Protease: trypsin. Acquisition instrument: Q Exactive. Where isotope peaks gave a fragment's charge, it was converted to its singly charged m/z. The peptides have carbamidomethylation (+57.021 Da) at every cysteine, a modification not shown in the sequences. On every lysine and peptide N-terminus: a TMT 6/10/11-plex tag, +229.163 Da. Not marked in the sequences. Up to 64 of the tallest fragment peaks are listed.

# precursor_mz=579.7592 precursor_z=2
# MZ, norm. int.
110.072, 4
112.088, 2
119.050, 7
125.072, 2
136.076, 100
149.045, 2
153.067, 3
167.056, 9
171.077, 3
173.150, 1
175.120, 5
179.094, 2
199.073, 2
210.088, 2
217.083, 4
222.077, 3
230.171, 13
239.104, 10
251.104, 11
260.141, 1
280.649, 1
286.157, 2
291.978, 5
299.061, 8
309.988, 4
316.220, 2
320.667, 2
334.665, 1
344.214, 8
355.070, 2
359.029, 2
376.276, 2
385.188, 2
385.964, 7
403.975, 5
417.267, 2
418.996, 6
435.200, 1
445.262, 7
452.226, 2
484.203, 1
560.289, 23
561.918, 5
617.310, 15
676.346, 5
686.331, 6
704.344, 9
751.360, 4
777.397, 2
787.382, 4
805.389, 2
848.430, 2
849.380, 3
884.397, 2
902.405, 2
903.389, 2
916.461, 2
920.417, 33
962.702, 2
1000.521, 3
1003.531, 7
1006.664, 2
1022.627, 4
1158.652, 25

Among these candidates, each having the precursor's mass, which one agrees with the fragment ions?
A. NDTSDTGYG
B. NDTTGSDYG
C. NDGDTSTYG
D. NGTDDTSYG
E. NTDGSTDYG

Answer: E

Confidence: 99%
What each peak is:
136.076	immonium Y
199.073	internal TD-H2O
217.083	internal TD
230.171	whole tag
239.104	y(2)
316.220	a(1)
344.214	b(1)
417.267	a(2)
445.262	b(2)
560.289	b(3)
617.310	b(4)
676.346	a(5)
686.331	b(5)-H2O
704.344	b(5)
777.397	a(6)
787.382	b(6)-H2O
805.389	b(6)
902.405	b(7)-H2O
903.389	b(7)-NH3
920.417	b(7)